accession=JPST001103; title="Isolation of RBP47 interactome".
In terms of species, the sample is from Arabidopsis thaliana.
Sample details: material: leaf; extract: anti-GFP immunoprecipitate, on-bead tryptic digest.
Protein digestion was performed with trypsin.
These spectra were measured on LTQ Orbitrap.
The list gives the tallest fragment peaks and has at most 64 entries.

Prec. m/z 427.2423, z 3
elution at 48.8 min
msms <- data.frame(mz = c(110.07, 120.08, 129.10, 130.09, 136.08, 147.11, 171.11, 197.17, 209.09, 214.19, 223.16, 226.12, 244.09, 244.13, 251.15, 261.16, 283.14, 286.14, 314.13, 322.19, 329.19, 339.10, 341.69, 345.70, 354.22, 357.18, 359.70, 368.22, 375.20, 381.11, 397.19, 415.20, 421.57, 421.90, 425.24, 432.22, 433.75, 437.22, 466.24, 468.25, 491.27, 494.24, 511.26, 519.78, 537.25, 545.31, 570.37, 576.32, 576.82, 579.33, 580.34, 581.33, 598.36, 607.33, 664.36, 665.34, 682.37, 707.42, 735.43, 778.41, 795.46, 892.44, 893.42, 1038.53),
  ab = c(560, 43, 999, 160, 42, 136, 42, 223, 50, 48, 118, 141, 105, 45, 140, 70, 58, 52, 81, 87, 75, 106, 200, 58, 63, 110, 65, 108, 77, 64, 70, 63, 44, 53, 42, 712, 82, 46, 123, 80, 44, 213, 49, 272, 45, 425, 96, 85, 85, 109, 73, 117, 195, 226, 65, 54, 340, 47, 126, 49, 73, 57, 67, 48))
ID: KIGDALHIGGGNK
P(correct): 99%
Other contenders: none close
Chemical formula: C55H94N18O17
Calculated mass: 1278.7044 Da
Error: +0.5 ppm
Intensity explained: 75%
Bond coverage: 11 of 12
Source protein: Dehydrin HIRD11 (HIRD11, Q9SLJ2)
Position in protein: 7-19
Precursor neutral mass: 1278.705 Da
Matched peaks: 147.11 = y1+, 261.16 = y2+, 375.20 = y4+, 432.22 = y5+, 545.31 = y6+, 682.37 = y7+, 341.69 = y7++, 795.46 = y8+, 433.75 = y9++, 491.27 = y10++, 519.78 = y11++, 576.32 = y12++, 598.36 = b6+, 735.43 = b7+, 368.22 = b7++, 129.10 = y1-H2O+, 130.09 = y1-NH3+, 244.13 = y2-NH3+, 415.20 = y5-NH3+, 665.34 = y7-NH3+, 425.24 = y9-NH3++, 511.26 = y11-NH3++, 468.25 = b5-NH3+, 580.34 = b6-H2O+, 581.33 = b6-NH3+, 359.70 = b7-NH3++, 214.19 = a2+, 570.37 = a6+, 707.42 = a7+, 421.57 = precursor-NH3+++, 171.11 = internal-IG, 223.16 = internal-LH-CO, 244.09 = internal-GDA, 251.15 = internal-LH, 286.14 = internal-IGD, 322.19 = internal-ALH, 357.18 = internal-IGDA, 437.22 = internal-DALH, 110.07 = immonium H, 421.90 = precursor-NH3+++ M+1, 576.82 = y12++ M+1